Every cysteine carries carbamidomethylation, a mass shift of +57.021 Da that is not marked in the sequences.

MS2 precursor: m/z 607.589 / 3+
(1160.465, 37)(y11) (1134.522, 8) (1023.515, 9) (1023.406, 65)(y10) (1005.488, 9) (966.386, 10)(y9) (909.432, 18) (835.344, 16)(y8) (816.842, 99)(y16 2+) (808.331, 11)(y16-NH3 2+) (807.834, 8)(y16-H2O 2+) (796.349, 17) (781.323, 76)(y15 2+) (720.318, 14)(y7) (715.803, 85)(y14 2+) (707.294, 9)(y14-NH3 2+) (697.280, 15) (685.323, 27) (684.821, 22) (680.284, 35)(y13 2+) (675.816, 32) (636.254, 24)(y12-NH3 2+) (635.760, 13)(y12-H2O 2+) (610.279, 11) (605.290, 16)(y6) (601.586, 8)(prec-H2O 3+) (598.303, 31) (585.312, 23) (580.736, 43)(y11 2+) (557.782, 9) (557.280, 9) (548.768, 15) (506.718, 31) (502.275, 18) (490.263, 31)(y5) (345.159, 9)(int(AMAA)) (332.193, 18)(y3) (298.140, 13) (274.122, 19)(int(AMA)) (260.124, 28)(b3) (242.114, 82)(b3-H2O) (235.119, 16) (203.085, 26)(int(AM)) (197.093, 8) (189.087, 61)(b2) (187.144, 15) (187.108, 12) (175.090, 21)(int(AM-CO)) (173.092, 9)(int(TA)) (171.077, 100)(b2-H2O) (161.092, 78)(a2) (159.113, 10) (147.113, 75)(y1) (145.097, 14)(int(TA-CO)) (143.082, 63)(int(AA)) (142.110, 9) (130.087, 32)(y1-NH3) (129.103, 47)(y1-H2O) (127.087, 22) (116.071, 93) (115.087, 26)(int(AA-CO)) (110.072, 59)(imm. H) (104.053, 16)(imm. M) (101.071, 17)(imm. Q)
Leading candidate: STAMAAQHGMDDDGTGQK
Certainty: confident, 99%
Theoretical neutral mass: 1819.7465 Da; Bonds covered: 13 of 17; Source protein: Gelsolin (GSN, P06396); Protein positions: 430-447; Species: Homo sapiens; Measured neutral mass: 1819.745 Da

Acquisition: Biological source: Homo sapiens. Sample details: material: saliva; clinical group: healthy; fraction: 3. Fragmentation was done with HCD.